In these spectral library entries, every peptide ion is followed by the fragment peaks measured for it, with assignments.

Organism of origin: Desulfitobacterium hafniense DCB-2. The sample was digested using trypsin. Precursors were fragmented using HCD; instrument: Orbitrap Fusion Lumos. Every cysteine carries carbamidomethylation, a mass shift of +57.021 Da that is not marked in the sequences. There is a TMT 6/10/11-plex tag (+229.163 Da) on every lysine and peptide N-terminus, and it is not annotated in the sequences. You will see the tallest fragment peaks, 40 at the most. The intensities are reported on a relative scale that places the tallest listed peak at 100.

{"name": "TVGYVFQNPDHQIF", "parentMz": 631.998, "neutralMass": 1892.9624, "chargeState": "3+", "mz_values": [101.07, 110.07, 120.08, 136.08, 155.09, 165.10, 166.09, 178.25, 195.08, 225.10, 230.17, 253.09, 266.13, 276.13, 303.22, 322.15, 331.22, 350.15, 367.17, 379.21, 409.15, 430.29, 460.20, 478.21, 481.22, 487.31, 544.29, 575.22, 592.25, 622.38, 650.37, 703.28, 721.45, 749.44, 753.40, 756.37, 896.51, 1024.57, 1138.61, 1351.70], "intensity_values": [5, 22, 94, 17, 5, 8, 17, 11, 8, 4, 7, 6, 15, 6, 4, 4, 13, 11, 9, 4, 5, 12, 4, 15, 4, 54, 4, 5, 9, 40, 100, 4, 12, 56, 4, 4, 9, 6, 6, 5], "annotation": ["immonium Q", "immonium H", "immonium F", "immonium Y", "", "", "y1", "", "", "int. DH-CO", "whole tag", "int. DH", "int. HQ", "int. FQ", "a1", "", "b1", "int. PDH", "", "int. HQI", "", "b2", "", "int. PDHQ", "", "b3", "y4", "", "", "a4", "b4", "", "a5", "b5", "", "y6", "b6", "b7", "b8", ""]}
Conf.: confident, 99%

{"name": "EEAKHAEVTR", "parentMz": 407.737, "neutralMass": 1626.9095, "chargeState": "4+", "mz_values": [102.06, 110.07, 116.07, 158.09, 173.09, 175.12, 178.25, 201.09, 201.12, 209.10, 216.14, 230.17, 259.14, 276.17, 331.22, 342.54, 351.88, 356.69, 358.21, 359.21, 375.24, 402.25, 405.27, 444.78, 457.26, 458.78, 460.26, 486.27, 488.26, 504.28, 513.31, 517.27, 527.31, 531.30, 559.29, 564.27, 575.32, 588.31, 635.30, 712.37], "intensity_values": [10, 100, 6, 11, 7, 33, 16, 11, 8, 5, 5, 71, 18, 11, 6, 12, 6, 6, 6, 16, 24, 9, 7, 62, 6, 84, 9, 7, 27, 28, 15, 14, 9, 5, 11, 11, 46, 5, 7, 7], "annotation": ["immonium E", "immonium H", "", "y1-NH3", "int. EA-CO", "y1", "", "int. EA", "int. VT", "int. HA", "", "whole tag", "y2-NH3", "y2", "a1", "", "b5^3+", "y6^2+", "y3-NH3", "b1", "y3", "", "", "", "", "b4^2+", "a2", "y4-H2O", "b2", "y4", "", "", "b5^2+", "a3", "b3", "", "y5", "", "", "y6"]}
Conf.: confident, 99%

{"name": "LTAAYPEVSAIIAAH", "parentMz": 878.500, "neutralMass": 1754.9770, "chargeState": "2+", "mz_values": [110.07, 136.08, 155.79, 155.87, 155.87, 156.08, 178.25, 178.26, 199.11, 227.10, 227.11, 230.17, 270.87, 271.63, 298.15, 315.26, 326.17, 395.19, 405.56, 409.76, 410.72, 444.31, 451.44, 501.05, 515.34, 534.96, 584.04, 586.38, 721.45, 749.44, 975.54, 1031.54, 1039.55, 1074.61, 1084.24, 1143.64, 1161.64, 1214.67, 1232.68, 1578.78], "intensity_values": [24, 6, 5, 6, 6, 59, 39, 13, 6, 22, 15, 13, 5, 5, 11, 5, 6, 19, 5, 5, 5, 6, 5, 6, 22, 5, 6, 47, 13, 100, 37, 5, 5, 7, 5, 6, 10, 8, 13, 6], "annotation": ["immonium H", "immonium Y", "", "", "", "y1", "", "", "int. PE-CO", "int. PE", "y2", "whole tag", "", "", "y3", "a1", "int. PEV", "", "", "", "", "b2", "", "", "b3", "", "", "b4", "a5", "b5", "b7", "", "", "b8", "", "b9-H2O", "b9", "b10-H2O", "b10", ""]}
Conf.: confident, 99%